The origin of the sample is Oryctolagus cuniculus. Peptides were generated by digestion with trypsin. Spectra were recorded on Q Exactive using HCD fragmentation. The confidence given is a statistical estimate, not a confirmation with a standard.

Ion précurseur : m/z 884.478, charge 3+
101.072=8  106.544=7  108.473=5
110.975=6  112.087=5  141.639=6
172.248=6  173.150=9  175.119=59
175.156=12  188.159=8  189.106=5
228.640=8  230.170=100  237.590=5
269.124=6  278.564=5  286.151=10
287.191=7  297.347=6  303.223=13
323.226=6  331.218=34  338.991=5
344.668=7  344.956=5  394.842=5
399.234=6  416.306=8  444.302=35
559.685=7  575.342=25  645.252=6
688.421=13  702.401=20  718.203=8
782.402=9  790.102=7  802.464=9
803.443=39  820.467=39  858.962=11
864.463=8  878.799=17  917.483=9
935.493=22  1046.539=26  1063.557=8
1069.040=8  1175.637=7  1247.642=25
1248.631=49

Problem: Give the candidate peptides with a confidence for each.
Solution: (tmt)-TLMLNEDK(tmt)PTDDFSAVLQR (very strong)

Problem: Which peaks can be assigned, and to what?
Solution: y1 +R (175.119); y7 (820.467); y8 +D (935.493); y11 +PTD (1248.631); y12 2+ +K(tmt) (803.443); b1 +(tmt)-T (331.218); b2 +L (444.302); b3 +M (575.342); b4 +L (688.421); b5 +N (802.464); b7 +ED (1046.539); b8 2+ +K(tmt) (702.401); b11 2+ +PTD (858.962); b15 2+ (1069.040); y2-NH3 (286.151); y3-NH3 (399.234); y8-H2O (917.483); a1 (303.223); a2 (416.306); parent-NH3 3+ (878.799); imm(Q) (101.072); imm(R-NH3) (112.087); tag ion (230.170)

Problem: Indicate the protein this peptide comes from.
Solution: Sarcalumenin (SRL, P13666), residues 40 to 58.

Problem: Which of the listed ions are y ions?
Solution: y1, y7, y8, y11 and y12.

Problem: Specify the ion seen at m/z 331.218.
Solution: m/z 331.218 is assigned as b1, that is, the first residue (T), charge 1+.

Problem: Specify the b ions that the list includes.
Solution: b1, b2, b3, b4, b5, b7, b8, b11 and b15.